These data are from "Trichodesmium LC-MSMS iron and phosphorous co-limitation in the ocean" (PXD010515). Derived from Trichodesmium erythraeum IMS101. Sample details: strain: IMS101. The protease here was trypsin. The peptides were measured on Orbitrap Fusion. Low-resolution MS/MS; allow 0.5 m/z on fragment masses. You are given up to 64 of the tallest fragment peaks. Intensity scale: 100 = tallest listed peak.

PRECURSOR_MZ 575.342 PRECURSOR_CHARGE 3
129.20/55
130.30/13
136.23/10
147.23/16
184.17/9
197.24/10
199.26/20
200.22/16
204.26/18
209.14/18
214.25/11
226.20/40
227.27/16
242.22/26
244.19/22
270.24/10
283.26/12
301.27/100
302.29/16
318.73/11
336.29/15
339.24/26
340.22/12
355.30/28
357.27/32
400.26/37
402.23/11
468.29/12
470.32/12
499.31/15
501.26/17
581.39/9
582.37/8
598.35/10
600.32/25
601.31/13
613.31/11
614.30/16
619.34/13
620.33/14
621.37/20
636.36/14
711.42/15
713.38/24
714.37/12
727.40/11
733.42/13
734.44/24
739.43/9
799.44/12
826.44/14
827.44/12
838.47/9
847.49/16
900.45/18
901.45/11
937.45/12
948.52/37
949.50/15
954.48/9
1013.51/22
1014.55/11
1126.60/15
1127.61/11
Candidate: DKLIQILTYHVVPGK [near certain]
Mods: none
Formula: C81H134N20O21
Monoisotopic mass: 1723.0032 Da
Matched intensity: 44%
Bonds covered: 13 of 14
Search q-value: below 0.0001
Taxon: Trichodesmium erythraeum
Measured neutral mass: 1723.004 Da
Assignments:
y3+: 301.27
y1-H2O+: 129.20
b2-H2O+: 226.20
y4+: 400.26
b3+: 357.27
b3-H2O+: 339.24
b2+: 244.19
y8+: 900.45
y2+: 204.26
y1+: 147.23
y5+: 499.31
b6+: 711.42
y6+: 636.36
b4+: 470.32
y7+: 799.44
y3-H2O+: 283.26
b10++: 613.31
y6++: 318.73
y8+ isotope: 901.45
Y immonium: 136.23
b5+: 598.35
b5-NH3+: 581.39